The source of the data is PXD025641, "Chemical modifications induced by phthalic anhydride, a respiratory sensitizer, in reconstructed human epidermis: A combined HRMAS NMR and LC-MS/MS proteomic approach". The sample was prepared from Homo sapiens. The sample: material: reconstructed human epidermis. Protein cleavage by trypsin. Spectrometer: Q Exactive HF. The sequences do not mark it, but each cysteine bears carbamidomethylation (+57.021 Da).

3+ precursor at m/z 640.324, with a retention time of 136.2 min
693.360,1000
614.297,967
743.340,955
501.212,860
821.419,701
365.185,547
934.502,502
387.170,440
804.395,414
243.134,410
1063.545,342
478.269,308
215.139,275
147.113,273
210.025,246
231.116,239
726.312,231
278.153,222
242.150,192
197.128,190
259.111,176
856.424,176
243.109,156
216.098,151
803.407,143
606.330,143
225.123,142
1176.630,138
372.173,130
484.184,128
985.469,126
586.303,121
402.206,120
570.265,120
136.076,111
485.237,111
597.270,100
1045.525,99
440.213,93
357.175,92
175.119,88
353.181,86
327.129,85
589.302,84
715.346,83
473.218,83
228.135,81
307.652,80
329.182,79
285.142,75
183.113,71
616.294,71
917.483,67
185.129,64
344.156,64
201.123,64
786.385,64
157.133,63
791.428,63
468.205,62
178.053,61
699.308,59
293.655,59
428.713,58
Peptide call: (+26)-TMQNLEIELQSQLSMK
P(correct): 75%
Other contenders: another sequence or form - 25%
Peak identities:
m/z 147.113: y1
m/z 183.113: int(LS-18)
m/z 201.123: int(LS)
m/z 215.139: int(LE-28)
m/z 216.098: int(QS)
m/z 225.123: int(LE-18)
m/z 228.135: int(NL)
m/z 231.116: a2
m/z 242.150: int(LQ)
m/z 243.109: int(QN)
m/z 243.134: int(LE)
m/z 259.111: b2
m/z 278.153: y2
m/z 329.182: int(LQS)
m/z 344.156: int(QSQ)
m/z 357.175: int(NLE)
m/z 365.185: y3
m/z 387.170: b3
m/z 402.206: y7-18^2
m/z 473.218: a4
m/z 478.269: y4
m/z 484.184: b4-17
m/z 485.237: int(QNLE)
m/z 501.212: b4
m/z 586.303: a5
m/z 589.302: y5-17
m/z 597.270: b5-17
m/z 606.330: y5
m/z 614.297: b5
m/z 693.360: y6
m/z 715.346: a6
m/z 726.312: b6-17
m/z 743.340: b6
m/z 803.407: y7-18
m/z 804.395: y7-17
m/z 821.419: y7
m/z 856.424: b7
m/z 917.483: y8-17
m/z 934.502: y8
m/z 985.469: b8
m/z 1045.525: y9-18
m/z 1063.545: y9
m/z 1176.630: y10